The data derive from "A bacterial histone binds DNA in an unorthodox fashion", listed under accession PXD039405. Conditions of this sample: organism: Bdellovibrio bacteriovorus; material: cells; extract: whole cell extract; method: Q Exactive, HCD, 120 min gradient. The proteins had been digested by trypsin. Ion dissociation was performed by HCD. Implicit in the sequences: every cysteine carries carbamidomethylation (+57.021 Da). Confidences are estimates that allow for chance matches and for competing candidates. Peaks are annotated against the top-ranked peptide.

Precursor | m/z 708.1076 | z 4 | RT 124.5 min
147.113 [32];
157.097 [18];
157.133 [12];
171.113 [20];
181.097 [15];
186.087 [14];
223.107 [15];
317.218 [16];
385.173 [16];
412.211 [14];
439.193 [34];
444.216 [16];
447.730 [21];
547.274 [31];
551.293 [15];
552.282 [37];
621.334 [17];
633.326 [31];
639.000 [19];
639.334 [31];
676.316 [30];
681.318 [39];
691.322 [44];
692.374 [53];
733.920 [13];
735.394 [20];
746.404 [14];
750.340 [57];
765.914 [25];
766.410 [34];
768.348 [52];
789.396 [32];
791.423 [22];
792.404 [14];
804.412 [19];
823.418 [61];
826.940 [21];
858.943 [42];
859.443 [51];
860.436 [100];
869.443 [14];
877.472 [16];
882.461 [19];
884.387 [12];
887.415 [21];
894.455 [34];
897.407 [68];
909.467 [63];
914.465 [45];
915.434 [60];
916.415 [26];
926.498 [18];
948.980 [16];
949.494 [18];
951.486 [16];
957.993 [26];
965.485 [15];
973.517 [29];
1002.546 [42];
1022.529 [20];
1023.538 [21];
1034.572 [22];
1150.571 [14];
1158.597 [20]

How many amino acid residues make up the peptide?
Length: 25 residues.

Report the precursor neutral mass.
Neutral mass = 4 × (m/z − 1.00728) = 2828.401 Da.

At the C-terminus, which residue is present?
Lysine, written K.

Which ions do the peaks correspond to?
y1 +K (147.113); y3 +AV (317.218); y8 (914.465); y13^2 (765.914); y14^2 +D (823.418); y15^2 +A (858.943); y16^2 +T (909.467); y17^2 +P (957.993); y17^3 (639.000); b4 (439.193); b5 +L (552.282); b6 +E (681.318); b7 +S (768.348); b8 +F (915.434); b14^2 (750.340); y14-CH4SO^2 (791.423); y15-CH4SO^2 (826.940); y16-CH4SO^2 (877.472); y17-H2O^2 (948.980); y17-NH3^2 (949.494); y18-H2O^2 (1022.529); b8-H2O (897.407); internal PTAD (385.173); y17^3 13C (639.334); y13^2 13C (766.410); y15^2 13C (859.443)

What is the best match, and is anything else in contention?
DSVHLESFPTADLSM[+15.9949]LRPELEEAVK (99%)